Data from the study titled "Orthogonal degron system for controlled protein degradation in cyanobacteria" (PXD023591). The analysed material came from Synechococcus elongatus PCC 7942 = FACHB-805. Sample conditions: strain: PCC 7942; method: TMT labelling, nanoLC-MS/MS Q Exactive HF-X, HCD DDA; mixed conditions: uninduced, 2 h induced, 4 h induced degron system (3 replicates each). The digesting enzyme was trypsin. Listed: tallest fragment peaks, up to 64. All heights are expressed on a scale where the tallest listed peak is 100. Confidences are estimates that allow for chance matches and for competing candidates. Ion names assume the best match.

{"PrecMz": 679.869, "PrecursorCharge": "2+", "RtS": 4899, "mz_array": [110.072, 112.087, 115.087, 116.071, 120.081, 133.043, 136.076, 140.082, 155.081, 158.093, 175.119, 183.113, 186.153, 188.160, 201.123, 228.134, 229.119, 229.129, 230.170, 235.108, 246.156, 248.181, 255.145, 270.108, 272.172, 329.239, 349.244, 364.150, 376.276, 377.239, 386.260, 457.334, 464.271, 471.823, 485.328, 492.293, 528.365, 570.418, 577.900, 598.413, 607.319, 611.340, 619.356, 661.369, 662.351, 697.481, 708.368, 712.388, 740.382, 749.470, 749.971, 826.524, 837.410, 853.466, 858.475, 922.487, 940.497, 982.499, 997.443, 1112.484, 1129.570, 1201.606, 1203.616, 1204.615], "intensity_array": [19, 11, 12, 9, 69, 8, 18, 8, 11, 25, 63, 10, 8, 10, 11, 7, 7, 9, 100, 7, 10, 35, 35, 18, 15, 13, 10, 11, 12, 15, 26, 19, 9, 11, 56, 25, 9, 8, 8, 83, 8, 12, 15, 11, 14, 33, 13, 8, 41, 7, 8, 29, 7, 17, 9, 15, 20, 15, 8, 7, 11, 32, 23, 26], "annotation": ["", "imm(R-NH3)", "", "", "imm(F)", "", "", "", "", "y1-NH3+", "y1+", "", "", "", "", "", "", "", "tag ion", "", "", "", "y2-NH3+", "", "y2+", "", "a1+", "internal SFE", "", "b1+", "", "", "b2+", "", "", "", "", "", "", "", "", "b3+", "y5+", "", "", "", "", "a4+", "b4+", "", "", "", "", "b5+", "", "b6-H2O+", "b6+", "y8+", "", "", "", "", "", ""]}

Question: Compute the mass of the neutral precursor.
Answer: 1357.723 Da; that is (m/z − 1.00728) times 2.

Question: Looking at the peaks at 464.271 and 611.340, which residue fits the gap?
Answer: Observed 147.069, residue mass 147.068, matched to phenylalanine (F).

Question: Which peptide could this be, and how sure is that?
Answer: (+229.16)-FSFELSFPR
Assignment confidence: 99%
Other candidates: none in contention
Probably co-isolated: (+229.16)-VGVLVEVNC(+57.02)ETDFVAR, charge 3, m/z 679.36; its peaks: y2+ at 246.156; b2+ at 386.260; b3+ at 485.328; y4+ at 492.293; b4+ at 598.413; y5+ at 607.319; b5+ at 697.481; y6+ at 708.368; b6+ at 826.524; y7+ at 837.410; y8+ at 997.443